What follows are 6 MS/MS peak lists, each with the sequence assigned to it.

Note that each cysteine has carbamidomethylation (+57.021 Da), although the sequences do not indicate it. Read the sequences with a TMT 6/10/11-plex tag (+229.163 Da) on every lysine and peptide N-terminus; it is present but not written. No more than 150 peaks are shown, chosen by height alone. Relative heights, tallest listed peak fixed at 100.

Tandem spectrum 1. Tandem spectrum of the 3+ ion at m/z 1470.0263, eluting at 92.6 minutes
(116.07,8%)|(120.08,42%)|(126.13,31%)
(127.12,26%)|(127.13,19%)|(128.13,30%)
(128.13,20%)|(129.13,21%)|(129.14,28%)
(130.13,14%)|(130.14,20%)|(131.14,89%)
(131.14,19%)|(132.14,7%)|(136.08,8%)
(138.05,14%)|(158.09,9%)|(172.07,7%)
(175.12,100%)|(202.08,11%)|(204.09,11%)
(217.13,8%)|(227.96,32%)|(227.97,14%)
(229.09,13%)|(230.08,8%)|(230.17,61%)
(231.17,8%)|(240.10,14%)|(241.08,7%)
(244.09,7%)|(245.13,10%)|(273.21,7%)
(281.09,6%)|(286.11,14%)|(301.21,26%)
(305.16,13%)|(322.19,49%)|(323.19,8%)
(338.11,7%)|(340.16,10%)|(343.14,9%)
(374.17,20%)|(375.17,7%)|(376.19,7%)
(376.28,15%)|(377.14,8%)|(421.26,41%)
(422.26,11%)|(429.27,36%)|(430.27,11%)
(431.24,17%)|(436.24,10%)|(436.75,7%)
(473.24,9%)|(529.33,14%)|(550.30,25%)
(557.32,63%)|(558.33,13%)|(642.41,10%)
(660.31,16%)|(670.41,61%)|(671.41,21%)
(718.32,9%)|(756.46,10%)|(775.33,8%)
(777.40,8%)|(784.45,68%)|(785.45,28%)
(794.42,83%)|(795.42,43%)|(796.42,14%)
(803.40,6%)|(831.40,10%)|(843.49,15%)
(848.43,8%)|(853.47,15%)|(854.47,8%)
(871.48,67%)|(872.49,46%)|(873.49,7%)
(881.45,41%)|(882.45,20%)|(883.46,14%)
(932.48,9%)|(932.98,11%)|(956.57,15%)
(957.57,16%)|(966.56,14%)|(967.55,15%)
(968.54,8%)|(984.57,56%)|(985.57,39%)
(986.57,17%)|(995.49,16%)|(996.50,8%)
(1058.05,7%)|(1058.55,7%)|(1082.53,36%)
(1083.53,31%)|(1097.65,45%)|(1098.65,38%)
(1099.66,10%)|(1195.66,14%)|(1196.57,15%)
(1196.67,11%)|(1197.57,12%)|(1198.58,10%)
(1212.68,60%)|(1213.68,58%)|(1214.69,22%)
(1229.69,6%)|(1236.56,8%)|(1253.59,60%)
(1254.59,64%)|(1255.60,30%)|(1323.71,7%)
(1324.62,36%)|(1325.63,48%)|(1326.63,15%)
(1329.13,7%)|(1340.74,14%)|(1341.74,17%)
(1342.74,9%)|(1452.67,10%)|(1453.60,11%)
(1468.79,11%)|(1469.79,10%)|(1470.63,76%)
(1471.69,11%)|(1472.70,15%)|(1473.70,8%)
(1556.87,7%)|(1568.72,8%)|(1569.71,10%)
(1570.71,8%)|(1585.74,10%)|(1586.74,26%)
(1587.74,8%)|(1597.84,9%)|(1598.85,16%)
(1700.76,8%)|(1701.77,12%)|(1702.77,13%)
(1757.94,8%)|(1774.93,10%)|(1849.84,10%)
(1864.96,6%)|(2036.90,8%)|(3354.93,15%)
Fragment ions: 175.12 y1, 322.19 y2, 421.26 y3, 550.30 y4, 794.42 y6, 881.45 y7, 995.49 y8, 1082.53 y9, 1196.57 y10, 1253.59 y11, 1324.62 y12, 1471.69 y13, 1585.74 y14, 1700.76 y15, 301.21 b1, 429.27 b2, 557.32 b3, 670.41 b4, 784.45 b5, 871.48 b6, 984.57 b7, 1097.65 b8, 1212.68 b9, 1340.74 b10, 1597.84 b12, 158.09 y1-NH3, 305.16 y2-NH3, 1236.56 y11-NH3, 1568.72 y14-NH3, 853.47 b6-H2O, 966.56 b7-H2O, 1195.66 b9-NH3, 1323.71 b10-NH3, 273.21 a1, 529.33 a3, 642.41 a4, 756.46 a5, 843.49 a6, 956.57 a7, 172.07 int. GN, 202.08 int. NS, 217.13 int. PF-CO, 229.09 int. NN, 230.08 int. DN, 244.09 int. DQ, 245.13 int. PF, 286.11 int. GNN, 343.14 int. GGNN, 374.17 int. PFE, 376.19 int. FEV, 377.14 int. FDN, 473.24 int. PFEV, 120.08 imm F, 230.17 whole tag, 126.13 reporter, 127.12 reporter, 127.13 reporter, 128.13 reporter, 128.13 reporter, 129.13 reporter, 129.14 reporter, 130.13 reporter, 130.14 reporter, 131.14 reporter, 131.14 reporter, 132.14 reporter isotope, 231.17 whole tag isotope, 323.19 y2 isotope, 375.17 int. PFE isotope, 422.26 y3 isotope, 430.27 b2 isotope, 558.33 b3 isotope, 671.41 b4 isotope, 785.45 b5 isotope, 795.42 y6 isotope, 796.42 y6 2nd isotope, 854.47 b6-H2O isotope, 872.49 b6 isotope, 873.49 b6 2nd isotope, 882.45 y7 isotope, 883.46 y7 2nd isotope, 957.57 a7 isotope, 967.55 b7-H2O isotope, 985.57 b7 isotope, 986.57 b7 2nd isotope, 996.50 y8 isotope, 1083.53 y9 isotope, 1098.65 b8 isotope, 1099.66 b8 2nd isotope, 1196.67 b9-NH3 isotope, 1197.57 y10 isotope, 1198.58 y10 2nd isotope, 1213.68 b9 isotope, 1214.69 b9 2nd isotope, 1254.59 y11 isotope, 1255.60 y11 2nd isotope, 1325.63 y12 isotope, 1326.63 y12 2nd isotope, 1341.74 b10 isotope, 1342.74 b10 2nd isotope, 1472.70 y13 isotope, 1473.70 y13 2nd isotope, 1569.71 y14-NH3 isotope, 1570.71 y14-NH3 2nd isotope, 1586.74 y14 isotope, 1587.74 y14 2nd isotope, 1598.85 b12 isotope, 1701.77 y15 isotope, 1702.77 y15 2nd isotope
Best hit: AQQLNSLLDQQEGFGGGGGGNNSTFDNFAGNSNSPFEVFR with an M+1 precursor, probable

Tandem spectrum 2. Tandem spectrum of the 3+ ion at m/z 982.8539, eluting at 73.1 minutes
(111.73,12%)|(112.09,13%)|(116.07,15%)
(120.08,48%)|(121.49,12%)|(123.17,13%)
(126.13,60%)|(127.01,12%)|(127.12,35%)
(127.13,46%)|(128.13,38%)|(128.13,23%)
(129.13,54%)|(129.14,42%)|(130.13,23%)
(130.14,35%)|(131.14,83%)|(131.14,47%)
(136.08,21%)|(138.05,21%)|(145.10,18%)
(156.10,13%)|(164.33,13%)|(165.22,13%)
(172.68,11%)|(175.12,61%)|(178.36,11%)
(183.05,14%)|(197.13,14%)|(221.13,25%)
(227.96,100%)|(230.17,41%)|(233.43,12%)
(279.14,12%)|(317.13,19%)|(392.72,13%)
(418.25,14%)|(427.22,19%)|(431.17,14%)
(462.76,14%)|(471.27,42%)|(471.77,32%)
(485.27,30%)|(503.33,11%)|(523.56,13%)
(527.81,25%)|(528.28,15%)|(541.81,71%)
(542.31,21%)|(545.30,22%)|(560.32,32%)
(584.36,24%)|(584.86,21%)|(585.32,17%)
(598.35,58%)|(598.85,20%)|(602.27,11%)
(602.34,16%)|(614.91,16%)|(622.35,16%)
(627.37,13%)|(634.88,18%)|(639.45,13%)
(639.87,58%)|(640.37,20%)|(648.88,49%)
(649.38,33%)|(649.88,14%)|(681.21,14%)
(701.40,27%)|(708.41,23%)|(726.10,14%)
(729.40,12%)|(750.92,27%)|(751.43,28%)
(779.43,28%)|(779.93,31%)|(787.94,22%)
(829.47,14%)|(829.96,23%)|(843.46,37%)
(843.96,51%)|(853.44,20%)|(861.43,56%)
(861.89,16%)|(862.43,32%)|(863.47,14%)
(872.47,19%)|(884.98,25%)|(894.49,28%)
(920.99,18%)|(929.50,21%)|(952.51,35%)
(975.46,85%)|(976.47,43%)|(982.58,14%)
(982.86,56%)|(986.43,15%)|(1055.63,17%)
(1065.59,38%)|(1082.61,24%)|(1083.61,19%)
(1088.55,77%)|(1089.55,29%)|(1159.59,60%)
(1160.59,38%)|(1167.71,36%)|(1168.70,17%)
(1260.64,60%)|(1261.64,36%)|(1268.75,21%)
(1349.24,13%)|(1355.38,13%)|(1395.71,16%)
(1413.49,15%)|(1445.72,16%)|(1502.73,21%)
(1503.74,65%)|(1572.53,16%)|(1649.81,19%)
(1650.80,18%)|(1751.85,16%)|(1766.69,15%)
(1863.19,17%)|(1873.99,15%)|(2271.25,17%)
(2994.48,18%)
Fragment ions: 175.12 y1, 545.30 y4, 701.40 y6, 861.43 y7, 975.46 y8, 1088.55 y9, 1159.59 y10, 1260.64 y11, 1445.72 y13, 1502.73 y14, 1649.81 y15, 602.34 b3, 485.27 b7++, 1082.61 b8, 541.81 b8++, 598.35 b9++, 648.88 b10++, 750.92 b12++, 779.43 b13++, 843.46 b14++, 929.50 b16++, 528.28 y4-NH3, 585.32 b3-NH3, 853.44 b6-NH3, 427.22 b6-NH3++, 952.51 b7-NH3, 1065.59 b8-NH3, 639.87 b10-H2O++, 884.98 b15-H2O++, 920.99 b16-NH3++, 418.25 a2, 317.13 int. CGV, 431.17 int. NCGV, 112.09 imm R-NH3, 120.08 imm F, 230.17 whole tag, 126.13 reporter, 127.12 reporter, 127.13 reporter, 128.13 reporter, 128.13 reporter, 129.13 reporter, 129.14 reporter, 130.13 reporter, 130.14 reporter, 131.14 reporter, 131.14 reporter, 542.31 b8++ isotope, 598.85 b9++ isotope, 640.37 b10-H2O++ isotope, 649.38 b10++ isotope, 649.88 b10++ 2nd isotope, 751.43 b12++ isotope, 779.93 b13++ isotope, 843.96 b14++ isotope, 862.43 y7 isotope, 976.47 y8 isotope, 1083.61 b8 isotope, 1089.55 y9 isotope, 1160.59 y10 isotope, 1261.64 y11 isotope, 1503.74 y14 isotope, 1650.80 y15 isotope
Best hit: SERPNGVLLTFGGQTALNCGVQLER with an M+1 precursor, confident

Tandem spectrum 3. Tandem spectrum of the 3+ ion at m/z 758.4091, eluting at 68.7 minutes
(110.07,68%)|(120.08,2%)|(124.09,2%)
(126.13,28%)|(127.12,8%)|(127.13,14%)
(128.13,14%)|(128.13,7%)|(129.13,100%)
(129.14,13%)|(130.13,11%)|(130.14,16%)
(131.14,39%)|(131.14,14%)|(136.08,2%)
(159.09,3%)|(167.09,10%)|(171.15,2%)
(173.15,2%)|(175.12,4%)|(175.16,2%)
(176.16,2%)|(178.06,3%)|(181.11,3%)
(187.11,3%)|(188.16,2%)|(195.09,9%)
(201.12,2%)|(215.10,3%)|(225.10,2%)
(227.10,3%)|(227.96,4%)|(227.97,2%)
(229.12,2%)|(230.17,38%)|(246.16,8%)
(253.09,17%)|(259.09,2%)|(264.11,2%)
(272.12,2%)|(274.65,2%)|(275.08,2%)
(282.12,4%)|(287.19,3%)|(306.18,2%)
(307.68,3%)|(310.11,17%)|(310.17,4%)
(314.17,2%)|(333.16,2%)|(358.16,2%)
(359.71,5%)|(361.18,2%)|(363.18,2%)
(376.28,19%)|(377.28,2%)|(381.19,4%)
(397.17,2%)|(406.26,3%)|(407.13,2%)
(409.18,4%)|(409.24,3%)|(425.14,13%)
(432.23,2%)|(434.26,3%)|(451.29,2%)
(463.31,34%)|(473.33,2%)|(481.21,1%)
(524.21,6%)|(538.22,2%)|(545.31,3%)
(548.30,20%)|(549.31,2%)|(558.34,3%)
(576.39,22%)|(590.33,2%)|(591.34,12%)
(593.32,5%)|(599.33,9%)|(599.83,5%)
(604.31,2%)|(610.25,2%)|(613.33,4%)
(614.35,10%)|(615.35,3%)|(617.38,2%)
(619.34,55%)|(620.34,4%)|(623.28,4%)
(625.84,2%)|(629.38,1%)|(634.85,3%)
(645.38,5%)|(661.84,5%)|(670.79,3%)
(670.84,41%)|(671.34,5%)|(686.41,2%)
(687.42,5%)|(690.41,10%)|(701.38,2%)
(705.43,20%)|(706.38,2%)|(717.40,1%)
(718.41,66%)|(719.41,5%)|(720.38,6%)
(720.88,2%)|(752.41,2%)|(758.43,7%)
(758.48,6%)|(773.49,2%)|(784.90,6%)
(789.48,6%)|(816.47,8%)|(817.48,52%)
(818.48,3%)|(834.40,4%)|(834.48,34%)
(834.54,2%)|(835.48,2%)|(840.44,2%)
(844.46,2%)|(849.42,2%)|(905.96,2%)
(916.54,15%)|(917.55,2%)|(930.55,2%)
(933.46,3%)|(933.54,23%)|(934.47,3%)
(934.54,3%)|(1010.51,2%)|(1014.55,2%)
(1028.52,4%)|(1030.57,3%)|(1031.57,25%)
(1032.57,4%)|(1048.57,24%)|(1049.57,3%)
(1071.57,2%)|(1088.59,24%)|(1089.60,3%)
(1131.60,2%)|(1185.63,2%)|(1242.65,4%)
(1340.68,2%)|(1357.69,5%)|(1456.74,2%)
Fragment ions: 376.28 y1, 463.31 y2, 576.39 y3, 705.43 y4, 834.48 y5, 933.54 y6, 1048.57 y7, 1185.63 y8, 593.32 y8++, 1242.65 y9, 1357.69 y10, 1456.74 y11, 287.19 b1, 434.26 b2, 548.30 b3, 619.34 b4, 718.41 b5, 817.48 b6, 916.54 b7, 1031.57 b8, 1088.59 b9, 613.33 b10++, 1340.68 b11, 670.84 b11++, 720.38 b12++, 784.90 b13++, 849.42 b14++, 905.96 b15++, 687.42 y4-H2O, 816.47 y5-H2O, 1030.57 y7-H2O, 701.38 b5-NH3, 1014.55 b8-NH3, 1071.57 b9-NH3, 661.84 b11-H2O++, 406.26 a2, 591.34 a4, 690.41 a5, 789.48 a6, 752.41 precursor-H2O+++, 167.09 int. GH-CO, 187.11 int. VD-CO, 195.09 int. GH, 201.12 int. LS, 215.10 int. VD, 225.10 int. HD-CO, 229.12 int. VE, 253.09 int. HD, 259.09 int. EE, 272.12 int. VDG, 310.11 int. DGH, 314.17 int. VVD, 333.16 int. FNA, 358.16 int. VEE, 409.18 int. VDGH, 425.14 int. DGHD, 481.21 int. HDVE, 110.07 imm H, 120.08 imm F, 230.17 whole tag, 126.13 reporter, 127.12 reporter, 127.13 reporter, 128.13 reporter, 128.13 reporter, 129.13 reporter, 129.14 reporter, 130.13 reporter, 130.14 reporter, 131.14 reporter, 131.14 reporter, 377.28 y1 isotope, 549.31 b3 isotope, 620.34 b4 isotope, 671.34 b11++ isotope, 719.41 b5 isotope, 720.88 b12++ isotope, 818.48 b6 isotope, 835.48 y5 isotope, 917.55 b7 isotope, 934.54 y6 isotope, 1032.57 b8 isotope, 1049.57 y7 isotope, 1089.60 b9 isotope
Best hit: GFNAVVVDGHDVEELSK, confident
Precursor error: -2.2 ppm | Termini: one end was not made by the enzyme

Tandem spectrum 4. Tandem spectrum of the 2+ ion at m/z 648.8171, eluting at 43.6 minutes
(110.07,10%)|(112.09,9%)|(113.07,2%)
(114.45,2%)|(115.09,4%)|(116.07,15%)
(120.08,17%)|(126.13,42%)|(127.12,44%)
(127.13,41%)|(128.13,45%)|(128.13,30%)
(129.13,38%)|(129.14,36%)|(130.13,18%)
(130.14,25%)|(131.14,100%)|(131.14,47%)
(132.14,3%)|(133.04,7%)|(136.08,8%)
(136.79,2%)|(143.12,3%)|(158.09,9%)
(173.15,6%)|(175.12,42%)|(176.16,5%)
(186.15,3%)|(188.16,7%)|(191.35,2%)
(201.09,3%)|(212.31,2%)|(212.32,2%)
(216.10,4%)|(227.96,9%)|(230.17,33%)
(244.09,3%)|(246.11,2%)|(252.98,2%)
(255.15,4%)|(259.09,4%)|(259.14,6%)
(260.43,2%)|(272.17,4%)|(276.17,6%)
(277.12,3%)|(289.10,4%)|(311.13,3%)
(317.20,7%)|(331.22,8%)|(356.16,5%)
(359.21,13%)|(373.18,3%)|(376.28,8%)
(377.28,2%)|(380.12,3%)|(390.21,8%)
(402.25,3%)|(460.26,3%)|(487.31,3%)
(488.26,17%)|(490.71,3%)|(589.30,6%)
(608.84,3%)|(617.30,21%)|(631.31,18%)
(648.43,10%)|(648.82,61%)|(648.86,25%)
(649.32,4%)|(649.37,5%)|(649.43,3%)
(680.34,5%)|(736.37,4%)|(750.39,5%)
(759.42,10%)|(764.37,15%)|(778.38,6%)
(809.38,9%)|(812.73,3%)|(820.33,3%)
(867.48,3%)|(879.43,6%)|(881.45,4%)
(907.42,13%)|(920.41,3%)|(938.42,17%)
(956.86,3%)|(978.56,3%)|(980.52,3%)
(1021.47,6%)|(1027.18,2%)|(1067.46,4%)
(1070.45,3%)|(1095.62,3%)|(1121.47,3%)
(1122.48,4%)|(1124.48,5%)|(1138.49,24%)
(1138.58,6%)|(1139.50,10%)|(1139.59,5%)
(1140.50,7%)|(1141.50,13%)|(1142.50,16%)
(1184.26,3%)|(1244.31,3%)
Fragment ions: 175.12 y1, 276.17 y2, 390.21 y3, 680.34 y5, 809.38 y6, 938.42 y7, 359.21 b1, 488.26 b2, 617.30 b3, 764.37 b4, 907.42 b5, 1021.47 b6, 158.09 y1-NH3, 259.14 y2-NH3, 373.18 y3-NH3, 920.41 y7-H2O, 331.22 a1, 460.26 a2, 589.30 a3, 736.37 a4, 879.43 a5, 648.82 precursor++, 112.09 imm R-NH3, 120.08 imm F, 230.17 whole tag, 126.13 reporter, 127.12 reporter, 127.13 reporter, 128.13 reporter, 128.13 reporter, 129.13 reporter, 129.14 reporter, 130.13 reporter, 130.14 reporter, 131.14 reporter, 131.14 reporter, 132.14 reporter isotope, 649.32 precursor++ isotope
Best hit: EEEFE(+14.02)NTR, probable
Precursor error: -0.0 ppm

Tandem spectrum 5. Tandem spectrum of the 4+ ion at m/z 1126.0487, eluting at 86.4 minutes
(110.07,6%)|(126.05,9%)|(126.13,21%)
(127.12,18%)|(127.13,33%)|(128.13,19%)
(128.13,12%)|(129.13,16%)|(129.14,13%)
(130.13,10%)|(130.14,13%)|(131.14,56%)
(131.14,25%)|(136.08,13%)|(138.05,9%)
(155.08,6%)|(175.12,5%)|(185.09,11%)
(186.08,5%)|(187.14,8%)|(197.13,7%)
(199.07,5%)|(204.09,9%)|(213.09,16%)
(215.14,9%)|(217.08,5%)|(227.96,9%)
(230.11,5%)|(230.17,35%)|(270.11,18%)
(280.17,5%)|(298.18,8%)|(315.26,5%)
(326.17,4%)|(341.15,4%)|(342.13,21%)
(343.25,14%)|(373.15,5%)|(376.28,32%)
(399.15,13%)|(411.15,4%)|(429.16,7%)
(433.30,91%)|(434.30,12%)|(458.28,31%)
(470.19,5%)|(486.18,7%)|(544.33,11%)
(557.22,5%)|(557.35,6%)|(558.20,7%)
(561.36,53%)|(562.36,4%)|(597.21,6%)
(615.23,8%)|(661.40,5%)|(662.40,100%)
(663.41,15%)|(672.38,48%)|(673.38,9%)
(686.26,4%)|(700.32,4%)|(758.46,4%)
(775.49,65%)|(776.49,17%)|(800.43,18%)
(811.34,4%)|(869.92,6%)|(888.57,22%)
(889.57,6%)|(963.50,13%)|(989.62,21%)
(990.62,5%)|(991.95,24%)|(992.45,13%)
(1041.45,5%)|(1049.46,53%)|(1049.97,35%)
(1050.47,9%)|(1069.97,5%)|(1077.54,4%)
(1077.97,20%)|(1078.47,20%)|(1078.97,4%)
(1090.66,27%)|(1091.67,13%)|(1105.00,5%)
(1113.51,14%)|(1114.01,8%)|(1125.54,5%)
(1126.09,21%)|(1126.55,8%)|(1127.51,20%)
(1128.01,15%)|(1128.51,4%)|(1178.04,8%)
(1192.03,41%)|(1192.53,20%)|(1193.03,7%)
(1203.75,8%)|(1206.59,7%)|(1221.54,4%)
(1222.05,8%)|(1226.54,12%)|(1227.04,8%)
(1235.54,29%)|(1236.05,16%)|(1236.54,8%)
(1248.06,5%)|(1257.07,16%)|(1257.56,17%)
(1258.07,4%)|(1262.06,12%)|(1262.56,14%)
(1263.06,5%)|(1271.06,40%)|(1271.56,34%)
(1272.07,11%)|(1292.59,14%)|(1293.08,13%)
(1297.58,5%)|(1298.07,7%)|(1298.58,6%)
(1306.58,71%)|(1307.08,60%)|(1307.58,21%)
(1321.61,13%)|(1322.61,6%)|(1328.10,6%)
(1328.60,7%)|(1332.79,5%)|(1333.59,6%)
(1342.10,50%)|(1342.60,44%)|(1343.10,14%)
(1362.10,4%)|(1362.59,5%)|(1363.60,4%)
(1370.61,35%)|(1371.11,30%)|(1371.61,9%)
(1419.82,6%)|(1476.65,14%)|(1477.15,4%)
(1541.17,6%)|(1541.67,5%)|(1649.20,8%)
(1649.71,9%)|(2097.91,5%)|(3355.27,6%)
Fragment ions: 376.28 y1, 433.30 y2, 561.36 y3, 662.40 y4, 775.49 y5, 888.57 y6, 989.62 y7, 1090.66 y8, 1203.75 y9, 1332.79 y10, 1419.82 y11, 343.25 b1, 458.28 b2, 557.35 b3, 672.38 b4, 800.43 b5, 963.50 b6, 1077.54 b7, 1206.59 b8, 1321.61 b9, 869.92 b12++, 991.95 b14++, 2097.91 b15, 1049.46 b15++, 1077.97 b16++, 1192.03 b18++, 1235.54 b19++, 1271.06 b20++, 1306.58 b21++, 1342.10 b22++, 1370.61 b23++, 1476.65 b25++, 1541.17 b26++, 1649.20 b28++, 544.33 y3-NH3, 758.46 y5-NH3, 1226.54 b19-H2O++, 1262.06 b20-H2O++, 1297.58 b21-H2O++, 1333.59 b22-NH3++, 1362.10 b23-NH3++, 315.26 a1, 155.08 int. GP, 185.09 int. PD-CO, 187.14 int. IT-CO, 197.13 int. IT-H2O, 199.07 int. ES-H2O, 213.09 int. PD, 215.14 int. IT, 217.08 int. ES, 230.11 int. TQ, 270.11 int. GPD, 341.15 int. AGPD, 342.13 int. PDE, 399.15 int. GPDE, 429.16 int. PDES, 558.20 int. PDESE, 136.08 imm Y, 230.17 whole tag, 126.13 reporter, 127.12 reporter, 127.13 reporter, 128.13 reporter, 128.13 reporter, 129.13 reporter, 129.14 reporter, 130.13 reporter, 130.14 reporter, 131.14 reporter, 131.14 reporter, 434.30 y2 isotope, 562.36 y3 isotope, 663.41 y4 isotope, 673.38 b4 isotope, 776.49 y5 isotope, 889.57 y6 isotope, 990.62 y7 isotope, 992.45 b14++ isotope, 1049.97 b15++ isotope, 1050.47 b15++ 2nd isotope, 1078.47 b16++ isotope, 1078.97 b16++ 2nd isotope, 1091.67 y8 isotope, 1192.53 b18++ isotope, 1193.03 b18++ 2nd isotope, 1227.04 b19-H2O++ isotope, 1236.05 b19++ isotope, 1236.54 b19++ 2nd isotope, 1262.56 b20-H2O++ isotope, 1263.06 b20-H2O++ 2nd isotope, 1271.56 b20++ isotope, 1272.07 b20++ 2nd isotope, 1298.07 b21-H2O++ isotope, 1298.58 b21-H2O++ 2nd isotope, 1307.08 b21++ isotope, 1307.58 b21++ 2nd isotope, 1322.61 b9 isotope, 1342.60 b22++ isotope, 1343.10 b22++ 2nd isotope, 1362.59 b23-NH3++ isotope, 1371.11 b23++ isotope, 1371.61 b23++ 2nd isotope, 1477.15 b25++ isotope, 1541.67 b26++ isotope, 1649.71 b28++ isotope
Best hit: IDVDQYNEDNFREDDGVESAAAGPDESEITTLLTQGK with an M+1 precursor, confident

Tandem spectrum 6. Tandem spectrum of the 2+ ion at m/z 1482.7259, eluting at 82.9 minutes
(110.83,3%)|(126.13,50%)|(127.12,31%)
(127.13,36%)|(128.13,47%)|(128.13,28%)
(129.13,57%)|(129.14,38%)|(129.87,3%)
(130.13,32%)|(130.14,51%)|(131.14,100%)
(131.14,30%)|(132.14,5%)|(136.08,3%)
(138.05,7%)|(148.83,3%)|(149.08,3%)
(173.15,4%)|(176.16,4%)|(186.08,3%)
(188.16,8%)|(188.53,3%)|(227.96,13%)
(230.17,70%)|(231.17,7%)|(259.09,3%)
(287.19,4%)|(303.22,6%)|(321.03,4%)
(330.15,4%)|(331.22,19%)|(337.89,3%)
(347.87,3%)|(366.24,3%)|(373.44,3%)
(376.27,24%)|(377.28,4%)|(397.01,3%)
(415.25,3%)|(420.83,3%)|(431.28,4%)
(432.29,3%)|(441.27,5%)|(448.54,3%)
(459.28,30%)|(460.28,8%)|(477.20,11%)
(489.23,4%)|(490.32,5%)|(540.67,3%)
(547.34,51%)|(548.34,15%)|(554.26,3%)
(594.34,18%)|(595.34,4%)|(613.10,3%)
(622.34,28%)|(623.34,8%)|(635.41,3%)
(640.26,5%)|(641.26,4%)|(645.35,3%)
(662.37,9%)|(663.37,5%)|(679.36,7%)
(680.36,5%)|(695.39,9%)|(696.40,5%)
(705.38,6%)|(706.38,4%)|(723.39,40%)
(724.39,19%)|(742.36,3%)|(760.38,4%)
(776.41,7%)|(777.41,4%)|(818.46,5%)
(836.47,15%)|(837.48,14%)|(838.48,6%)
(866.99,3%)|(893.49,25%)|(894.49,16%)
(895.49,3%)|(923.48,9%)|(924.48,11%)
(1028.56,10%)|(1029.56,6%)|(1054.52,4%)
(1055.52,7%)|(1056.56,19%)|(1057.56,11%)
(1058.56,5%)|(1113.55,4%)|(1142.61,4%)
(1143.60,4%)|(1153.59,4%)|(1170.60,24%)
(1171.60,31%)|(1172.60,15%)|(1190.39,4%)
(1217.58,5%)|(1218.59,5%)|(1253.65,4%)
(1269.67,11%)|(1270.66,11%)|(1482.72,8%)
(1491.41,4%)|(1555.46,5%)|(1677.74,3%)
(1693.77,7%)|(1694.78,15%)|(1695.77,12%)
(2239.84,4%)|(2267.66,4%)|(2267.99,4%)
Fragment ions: 376.27 y1, 490.32 y2, 547.34 y3, 662.37 y4, 776.41 y5, 923.48 y6, 1054.52 y7, 1217.58 y8, 1693.77 y12, 331.22 b1, 459.28 b2, 622.34 b3, 723.39 b4, 836.47 b5, 893.49 b6, 1056.56 b7, 1170.60 b8, 1269.67 b9, 441.27 b2-H2O, 705.38 b4-H2O, 818.46 b5-H2O, 303.22 a1, 431.28 a2, 594.34 a3, 695.39 a4, 1028.56 a7, 1142.61 a8, 477.20 int. PSYE, 640.26 int. PSYEY, 136.08 imm Y, 230.17 whole tag, 126.13 reporter, 127.12 reporter, 127.13 reporter, 128.13 reporter, 128.13 reporter, 129.13 reporter, 129.14 reporter, 130.13 reporter, 130.14 reporter, 131.14 reporter, 131.14 reporter, 132.14 reporter isotope, 231.17 whole tag isotope, 377.28 y1 isotope, 460.28 b2 isotope, 548.34 y3 isotope, 595.34 a3 isotope, 623.34 b3 isotope, 641.26 int. PSYEY isotope, 663.37 y4 isotope, 696.40 a4 isotope, 706.38 b4-H2O isotope, 724.39 b4 isotope, 777.41 y5 isotope, 837.48 b5 isotope, 838.48 b5 2nd isotope, 894.49 b6 isotope, 895.49 b6 2nd isotope, 924.48 y6 isotope, 1029.56 a7 isotope, 1055.52 y7 isotope, 1057.56 b7 isotope, 1058.56 b7 2nd isotope, 1143.60 a8 isotope, 1171.60 b8 isotope, 1172.60 b8 2nd isotope, 1218.59 y8 isotope, 1270.66 b9 isotope, 1694.78 y12 isotope, 1695.77 y12 2nd isotope
Best hit: TQYTLGYNVPSYEYMFNDGNK with an M+2 precursor, confident

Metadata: Biological source: Drosophila melanogaster. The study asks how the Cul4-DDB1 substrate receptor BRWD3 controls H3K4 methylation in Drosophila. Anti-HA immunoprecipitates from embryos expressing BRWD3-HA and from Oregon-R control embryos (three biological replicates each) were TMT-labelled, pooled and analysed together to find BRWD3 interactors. Sample conditions: material: embryos; time: 18-24 h after egg laying; extract: anti-HA immunoprecipitation; mixed conditions: BRWD3-HA IP and Oregon-R control IP, 3 replicates each. Peptides were produced with trypsin as the protease. The measurements used Orbitrap Fusion as the mass spectrometer and HCD for fragmentation.